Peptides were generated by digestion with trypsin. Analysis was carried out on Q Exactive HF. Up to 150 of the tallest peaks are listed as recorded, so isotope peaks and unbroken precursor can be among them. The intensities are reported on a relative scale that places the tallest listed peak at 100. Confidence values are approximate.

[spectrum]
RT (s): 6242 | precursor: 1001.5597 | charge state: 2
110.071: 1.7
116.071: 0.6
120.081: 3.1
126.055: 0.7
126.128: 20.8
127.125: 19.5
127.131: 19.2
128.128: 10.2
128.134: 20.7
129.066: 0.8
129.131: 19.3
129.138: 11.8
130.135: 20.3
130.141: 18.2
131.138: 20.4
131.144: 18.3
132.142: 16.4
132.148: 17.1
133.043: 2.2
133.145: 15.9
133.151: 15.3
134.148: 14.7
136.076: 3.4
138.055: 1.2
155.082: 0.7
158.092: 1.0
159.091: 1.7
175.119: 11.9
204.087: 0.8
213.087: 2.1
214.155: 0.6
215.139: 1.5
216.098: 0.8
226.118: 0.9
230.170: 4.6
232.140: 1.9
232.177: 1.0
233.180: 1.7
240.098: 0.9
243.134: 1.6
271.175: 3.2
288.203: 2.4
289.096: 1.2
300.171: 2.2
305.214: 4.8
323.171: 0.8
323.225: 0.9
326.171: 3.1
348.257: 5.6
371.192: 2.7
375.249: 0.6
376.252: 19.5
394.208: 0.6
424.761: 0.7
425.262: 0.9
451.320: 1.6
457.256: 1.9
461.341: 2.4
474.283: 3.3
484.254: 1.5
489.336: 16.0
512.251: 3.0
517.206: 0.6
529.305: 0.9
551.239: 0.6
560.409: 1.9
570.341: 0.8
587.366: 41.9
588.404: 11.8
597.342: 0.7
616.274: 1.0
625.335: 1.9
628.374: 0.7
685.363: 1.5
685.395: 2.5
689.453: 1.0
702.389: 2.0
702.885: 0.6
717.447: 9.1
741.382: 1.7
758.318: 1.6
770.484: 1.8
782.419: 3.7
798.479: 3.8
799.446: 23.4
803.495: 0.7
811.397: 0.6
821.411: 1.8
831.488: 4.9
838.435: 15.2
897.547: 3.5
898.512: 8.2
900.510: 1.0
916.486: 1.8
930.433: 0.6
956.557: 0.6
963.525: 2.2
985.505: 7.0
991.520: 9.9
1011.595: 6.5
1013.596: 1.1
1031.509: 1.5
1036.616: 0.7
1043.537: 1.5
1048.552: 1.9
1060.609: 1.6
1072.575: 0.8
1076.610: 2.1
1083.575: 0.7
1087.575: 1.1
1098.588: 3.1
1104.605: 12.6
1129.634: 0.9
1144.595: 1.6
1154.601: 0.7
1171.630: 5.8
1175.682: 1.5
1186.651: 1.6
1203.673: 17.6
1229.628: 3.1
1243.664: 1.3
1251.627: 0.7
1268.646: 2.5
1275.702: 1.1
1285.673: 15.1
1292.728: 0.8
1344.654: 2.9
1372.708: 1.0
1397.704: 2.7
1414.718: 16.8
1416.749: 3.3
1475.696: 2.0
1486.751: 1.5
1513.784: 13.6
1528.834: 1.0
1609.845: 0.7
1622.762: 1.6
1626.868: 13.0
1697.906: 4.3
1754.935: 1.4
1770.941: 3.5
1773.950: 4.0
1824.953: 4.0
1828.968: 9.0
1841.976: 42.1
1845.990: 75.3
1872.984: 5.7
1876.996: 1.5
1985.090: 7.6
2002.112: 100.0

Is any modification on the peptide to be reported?
Yes. Modification(s): a TMTpro tag on the N-terminus and carbamidomethylation on C6.

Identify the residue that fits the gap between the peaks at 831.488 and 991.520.
gap=160.032; residue=cysteine (C) with carbamidomethylation; residue mass=160.031

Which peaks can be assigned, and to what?
126.13: reporter ion
127.13: reporter ion
127.13: reporter ion
128.13: reporter ion
128.13: reporter ion
129.13: reporter ion
129.14: reporter ion
130.14: reporter ion
130.14: reporter ion
131.14: reporter ion
131.14: reporter ion
132.14: reporter ion
132.15: reporter ion
133.04: Imm-C(cam)
133.15: reporter ion
133.15: reporter ion
134.15: reporter ion
158.09: y1-NH3
159.09: Imm-W
175.12: y1
213.09: int. PD
271.18: y2-NH3
288.20: y2
300.17: int. LW
305.21: tag ion
326.17: int. PDL
348.26: a1
376.25: b1
457.26: y3-NH3
461.34: a2
474.28: y3
489.34: b2
512.25: int. PDLW
517.21: int. ENC(cam)L
560.41: a3
570.34: y4-NH3
587.37: y4
588.40: b3
625.34: int. PDLWI
685.36: y5-NH3
689.45: a4
702.39: y5
717.45: b4
782.42: y6-NH3
799.45: y6
803.50: a5
831.49: b5
898.51: y7
963.53: a6
991.52: b6
1011.60: y8
1076.61: a7
1087.58: b7-NH3
1104.61: b7
1154.60: y9-NH3
1171.63: y9
1175.68: a8
1186.65: b8-NH3
1203.67: b8
1268.65: y10-NH3
1285.67: y10
1414.72: y11
1513.78: y12
1528.83: b11
1609.85: y13-NH3
1626.87: y13
2002.11: parent

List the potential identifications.
(tmtpro)-ALVENC(cam)LVPDLWIR (prob. 99%)

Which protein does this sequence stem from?
Spliceosome associated factor 3, U4/U6 recycling protein (Sart3, D3ZAS8), residues 353 to 366.

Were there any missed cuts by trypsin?
Zero.

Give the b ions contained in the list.
b1, b2, b3, b4, b5, b6, b7, b8 and b11.

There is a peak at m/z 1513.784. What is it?
The peak at m/z 1513.784 is y12: the last 12 residues (VENCLVPDLWIR), charge 1+.